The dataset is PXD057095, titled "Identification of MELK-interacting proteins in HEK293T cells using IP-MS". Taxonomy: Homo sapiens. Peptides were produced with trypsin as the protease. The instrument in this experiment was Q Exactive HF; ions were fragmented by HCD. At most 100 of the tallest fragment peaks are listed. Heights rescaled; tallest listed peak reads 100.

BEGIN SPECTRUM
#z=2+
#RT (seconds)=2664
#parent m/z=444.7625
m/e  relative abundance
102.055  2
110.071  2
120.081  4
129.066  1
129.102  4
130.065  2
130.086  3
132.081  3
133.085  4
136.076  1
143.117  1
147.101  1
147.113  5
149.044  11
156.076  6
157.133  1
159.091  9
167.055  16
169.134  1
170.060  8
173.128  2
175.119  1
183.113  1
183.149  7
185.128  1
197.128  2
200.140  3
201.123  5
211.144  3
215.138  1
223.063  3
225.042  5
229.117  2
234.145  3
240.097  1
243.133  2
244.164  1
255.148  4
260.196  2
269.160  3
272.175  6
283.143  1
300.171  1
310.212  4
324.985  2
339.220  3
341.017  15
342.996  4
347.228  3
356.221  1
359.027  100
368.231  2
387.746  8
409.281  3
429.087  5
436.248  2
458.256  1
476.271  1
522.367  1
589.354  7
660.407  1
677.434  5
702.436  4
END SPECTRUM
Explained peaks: y1 +K (147.113), y2 +S (234.145), y3 +L (347.228), y4 +E (476.271), y5 +L (589.354), y6 +L (702.436), b2 +WL (300.171), y1-18 (129.102), y1-17 (130.086), y4-18 (458.256), a2 (272.175), p-17^2 (436.248), imm. E (102.055), imm. W (159.091)
Peptide candidates:
1. WLLELSK, 90%
Mass error: -1.4 ppm | Bond coverage: 6 of 6 | Source protein: Glycogen debranching enzyme (AGL, P35573) | Protein positions: 1296-1302 | Organism: Homo sapiens | Precursor neutral mass: 887.510 Da | Residues the ladder does not order: none